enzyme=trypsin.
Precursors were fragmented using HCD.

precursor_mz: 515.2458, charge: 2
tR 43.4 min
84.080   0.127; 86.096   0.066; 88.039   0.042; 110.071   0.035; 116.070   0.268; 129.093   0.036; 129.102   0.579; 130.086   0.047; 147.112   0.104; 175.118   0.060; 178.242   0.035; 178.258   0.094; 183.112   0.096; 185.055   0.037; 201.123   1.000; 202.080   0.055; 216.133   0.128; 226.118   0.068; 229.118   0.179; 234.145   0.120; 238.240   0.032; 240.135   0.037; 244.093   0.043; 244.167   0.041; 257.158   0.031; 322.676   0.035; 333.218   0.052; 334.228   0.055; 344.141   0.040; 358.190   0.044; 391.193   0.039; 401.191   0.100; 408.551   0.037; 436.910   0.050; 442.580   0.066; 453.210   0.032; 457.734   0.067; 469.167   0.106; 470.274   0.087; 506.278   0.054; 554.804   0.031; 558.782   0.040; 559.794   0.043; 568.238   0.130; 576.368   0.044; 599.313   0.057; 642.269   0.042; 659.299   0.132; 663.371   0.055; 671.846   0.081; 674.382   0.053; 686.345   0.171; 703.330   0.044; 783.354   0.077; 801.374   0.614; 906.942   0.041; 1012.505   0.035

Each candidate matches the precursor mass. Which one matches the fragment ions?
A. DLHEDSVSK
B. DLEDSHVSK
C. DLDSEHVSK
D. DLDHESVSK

C, i.e. DLDSEHVSK.

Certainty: 99%
Annotated peaks:
201.123 a2
801.374 y7
129.102 y1-H2O
229.118 b2
686.345 y6
216.133 y2-H2O
84.080 Imm-K-NH3
234.145 y2
469.167 int. DSEH
147.112 y1
401.191 y7^2+
470.274 y4
783.354 y7-H2O
457.734 y8^2+
86.096 Imm-L/I
599.313 y5
333.218 y3
130.086 y1-NH3
88.039 a1
344.141 b3
110.071 Imm-H
453.210 int. SEHV